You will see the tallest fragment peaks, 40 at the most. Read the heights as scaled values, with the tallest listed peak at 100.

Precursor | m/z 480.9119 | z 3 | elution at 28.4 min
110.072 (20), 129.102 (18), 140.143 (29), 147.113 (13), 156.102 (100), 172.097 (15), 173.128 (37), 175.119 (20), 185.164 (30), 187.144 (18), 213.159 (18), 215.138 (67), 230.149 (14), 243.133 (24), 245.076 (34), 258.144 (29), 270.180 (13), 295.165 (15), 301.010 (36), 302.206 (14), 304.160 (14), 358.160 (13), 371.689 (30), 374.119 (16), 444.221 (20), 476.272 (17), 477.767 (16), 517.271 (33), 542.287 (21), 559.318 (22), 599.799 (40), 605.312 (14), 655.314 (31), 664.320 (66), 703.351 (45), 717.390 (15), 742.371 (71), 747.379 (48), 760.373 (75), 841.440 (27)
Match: LEDELVHEK(lac)EK (prob. 0.90)
PTMs: lactylation on K9; Monoisotopic mass: 1439.7144 Da; Error: -0.4 ppm; Bond coverage: 9 of 10; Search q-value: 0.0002; Stretches of unproven order: K9-E10
What each peak is:
m/z 110.072: immonium H
m/z 129.102: y1-H2O+
m/z 147.113: y1+
m/z 185.164: int(LV-CO)
m/z 213.159: int(LV)
m/z 215.138: a2+
m/z 243.133: b2+
m/z 245.076: int(ED)
m/z 258.144: y2-H2O+
m/z 358.160: b3+
m/z 371.689: y5++
m/z 374.119: int(EDE)
m/z 476.272: y3+
m/z 477.767: y7++
m/z 542.287: y8++
m/z 599.799: y9++
m/z 605.312: y4+
m/z 655.314: y10-H2O++
m/z 664.320: y10++
m/z 742.371: y5+
m/z 841.440: y6+

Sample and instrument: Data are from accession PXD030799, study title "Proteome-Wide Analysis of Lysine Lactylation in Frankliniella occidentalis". This sample is of Frankliniella sp. BIOUG14947-G11 origin. Digestion of the proteins employed trypsin. Instrument and fragmentation method: Q Exactive HF, HCD.